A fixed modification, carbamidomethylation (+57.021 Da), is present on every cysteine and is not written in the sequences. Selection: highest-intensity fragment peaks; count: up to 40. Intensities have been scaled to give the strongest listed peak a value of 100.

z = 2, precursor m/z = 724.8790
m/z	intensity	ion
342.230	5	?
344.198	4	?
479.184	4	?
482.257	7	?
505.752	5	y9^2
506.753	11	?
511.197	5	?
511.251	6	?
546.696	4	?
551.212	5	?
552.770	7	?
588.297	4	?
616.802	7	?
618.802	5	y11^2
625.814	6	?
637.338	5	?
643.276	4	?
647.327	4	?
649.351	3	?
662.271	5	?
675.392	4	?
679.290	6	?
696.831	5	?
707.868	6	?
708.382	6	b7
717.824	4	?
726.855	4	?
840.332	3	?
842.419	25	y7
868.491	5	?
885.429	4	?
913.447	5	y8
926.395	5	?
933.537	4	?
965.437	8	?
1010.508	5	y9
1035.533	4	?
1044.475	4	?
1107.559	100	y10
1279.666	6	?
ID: IVEPPATQFYGAR (confidence 0.99)
Chemical formula: C67H101N17O19; Backbone bonds with an ion: 6 of 12; Protein match: Glyoxalase family protein (CCNA_01338, A0A0H3C7N5); Residues: 100-112; Species: Caulobacter vibrioides

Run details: The specimen is from Caulobacter vibrioides NA1000. Sample conditions: strain: NA1000; medium: PYE. The protein sample was treated with trypsin for digestion. Tandem mass spectra were obtained on timsTOF Pro.